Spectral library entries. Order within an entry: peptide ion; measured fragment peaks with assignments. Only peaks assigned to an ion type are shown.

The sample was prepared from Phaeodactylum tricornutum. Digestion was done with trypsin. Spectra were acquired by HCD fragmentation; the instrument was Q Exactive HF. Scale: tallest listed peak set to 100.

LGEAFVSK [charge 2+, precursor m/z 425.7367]
add_peak(102.0554, 27) (imm(E))
add_peak(120.0810, 71) (imm(F))
add_peak(129.1022, 100) (y1-H2O)
add_peak(130.0863, 73) (y1-NH3)
add_peak(143.1180, 29) (a2)
add_peak(147.1128, 93) (y1)
add_peak(171.1127, 32) (b2)
add_peak(216.1339, 23) (y2-H2O)
add_peak(234.1446, 88) (y2)
add_peak(258.1081, 44) (internal GEA)
add_peak(333.2124, 31) (y3)
add_peak(348.1549, 11) (internal EAF)
add_peak(405.1736, 27) (internal GEAF)
add_peak(480.2795, 18) (y4)
add_peak(551.3188, 16) (y5)
add_peak(680.3582, 7) (y6)
add_peak(737.3831, 45) (y7)
Confidence in the match: firm, 99%

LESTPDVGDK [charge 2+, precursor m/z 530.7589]
add_peak(102.0552, 35) (imm(E))
add_peak(129.1022, 72) (y1-H2O)
add_peak(130.0863, 33) (y1-NH3)
add_peak(147.1126, 48) (y1)
add_peak(215.1389, 100) (a2)
add_peak(243.1327, 28) (b2)
add_peak(244.1315, 6) (y2-H2O)
add_peak(262.1396, 10) (y2)
add_peak(312.1541, 20) (b3-H2O)
add_peak(315.6588, 5) (y6^2)
add_peak(319.1609, 29) (y3)
add_peak(357.1780, 5) (y7-H2O^2)
add_peak(418.2282, 55) (y4)
add_peak(484.2002, 18) (internal PDVGD)
add_peak(533.2575, 10) (y5)
add_peak(612.2966, 6) (y6-H2O)
add_peak(630.3070, 63) (y6)
add_peak(818.3825, 25) (y8)
add_peak(947.4275, 9) (y9)
Confidence in the match: firm, 99%

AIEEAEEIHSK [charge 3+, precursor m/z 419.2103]
add_peak(102.0553, 32) (imm(E))
add_peak(110.0716, 40) (imm(H))
add_peak(129.1024, 25) (y1-H2O)
add_peak(130.0867, 9) (y1-NH3)
add_peak(147.1128, 10) (y1)
add_peak(157.1336, 100) (a2)
add_peak(173.0925, 12) (internal EA-CO)
add_peak(183.0757, 4) (internal EA-H2O)
add_peak(185.1293, 11) (b2)
add_peak(201.0866, 16) (internal EA)
add_peak(215.1399, 6) (internal IE-CO)
add_peak(216.1353, 2) (y2-H2O)
add_peak(225.0983, 11) (internal HS)
add_peak(231.0972, 21) (internal EE-CO)
add_peak(234.1450, 20) (y2)
add_peak(241.0814, 18) (internal EE-H2O)
add_peak(243.1350, 3) (internal IE)
add_peak(251.1508, 11) (internal IH)
add_peak(259.0929, 14) (internal EE)
add_peak(312.1188, 10) (internal EEA-H2O)
add_peak(330.1296, 8) (internal EEA)
add_peak(353.1920, 12) (y3-H2O)
add_peak(362.1799, 2) (internal EIH-H2O)
add_peak(371.2039, 28) (y3)
add_peak(380.1913, 4) (internal EIH)
add_peak(407.2063, 2) (y7^2)
add_peak(484.2865, 11) (y4)
add_peak(595.3166, 4) (y5-H2O)
add_peak(613.3255, 14) (y5)
add_peak(724.3630, 3) (y6-H2O)
add_peak(742.3749, 10) (y6)
add_peak(813.4064, 12) (y7)
Confidence in the match: firm, 99%

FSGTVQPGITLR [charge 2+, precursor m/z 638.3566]
add_peak(101.0714, 5) (imm(Q))
add_peak(120.0811, 100) (imm(F))
add_peak(141.0662, 5) (internal GT-H2O)
add_peak(143.1179, 14) (internal GI-CO)
add_peak(158.0935, 12) (y1-NH3)
add_peak(159.0766, 5) (internal GT)
add_peak(171.1132, 7) (internal GI)
add_peak(173.1285, 8) (internal TV-CO)
add_peak(175.1196, 60) (y1)
add_peak(183.1130, 5) (internal TV-H2O)
add_peak(201.1231, 13) (internal TV)
add_peak(207.1122, 18) (a2)
add_peak(215.1391, 7) (internal IT)
add_peak(228.1347, 4) (internal VQ)
add_peak(235.1074, 14) (b2)
add_peak(375.1665, 13) (b4-H2O)
add_peak(383.7297, 5) (y7-H2O^2)
add_peak(389.2504, 6) (y3)
add_peak(559.3549, 5) (y5)
add_peak(656.4099, 74) (y6)
add_peak(767.4457, 6) (y7-NH3)
add_peak(784.4609, 20) (y7)
add_peak(883.5342, 21) (y8)
add_peak(984.5803, 5) (y9)
add_peak(1041.6031, 5) (y10)
add_peak(1042.6023, 6) (y10 13C)
Confidence in the match: firm, 99%